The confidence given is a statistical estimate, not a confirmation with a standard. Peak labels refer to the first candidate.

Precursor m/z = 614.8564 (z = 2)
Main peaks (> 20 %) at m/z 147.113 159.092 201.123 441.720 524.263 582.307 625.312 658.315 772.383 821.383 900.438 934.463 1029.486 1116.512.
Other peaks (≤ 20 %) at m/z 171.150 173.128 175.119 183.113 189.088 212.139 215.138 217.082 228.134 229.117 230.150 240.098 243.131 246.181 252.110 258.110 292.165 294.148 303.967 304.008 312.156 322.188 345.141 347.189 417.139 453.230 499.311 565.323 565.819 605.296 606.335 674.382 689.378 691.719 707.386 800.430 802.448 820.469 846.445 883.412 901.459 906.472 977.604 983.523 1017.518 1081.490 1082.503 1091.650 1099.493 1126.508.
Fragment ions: 246.181 (y2), 977.604 (y8), 1091.650 (y9), 252.110 (b2), 606.335 (b5), 707.386 (b6), 820.469 (b7), 983.523 (b8), 347.189 (b3-H2O), 689.378 (b6-H2O), 802.448 (b7-H2O)
Best candidate: HNLLQTLYKV
Estimated probability: 90%
Other possibilities: none close
Modified residues: none
Formula: C57H93N15O15
Cleavages seen: 6 of 9
Protein: Ran GTPase-activating protein 1 (RANGAP1, A0A3Q1NF03)
Protein's organism: Bos taurus

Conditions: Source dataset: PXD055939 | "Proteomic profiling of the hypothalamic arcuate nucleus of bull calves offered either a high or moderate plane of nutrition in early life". The sample derives from Bos taurus. The study asks how a high versus moderate plane of nutrition from 2 to 12 weeks of age affects the proteome of the hypothalamic arcuate nucleus in dairy bull calves, in the context of earlier reproductive development. Arcuate nucleus tissue was collected at 12 weeks of age from calves in both diet groups and analysed by label-free proteomics, alongside miRNA and mRNA sequencing. Tissue homogenised with beads, protein extracted and digested with the PreOmics iST kit; peptides in 3% acetonitrile/0.1% formic acid analysed by label-free nanoLC-MS/MS on an M-Class UPLC coupled to a Q Exactive HF-X; MaxQuant/Andromeda search. Sample conditions: material: hypothalamic arcuate nucleus. Protein digestion was performed with trypsin. Fragmentation technique: HCD.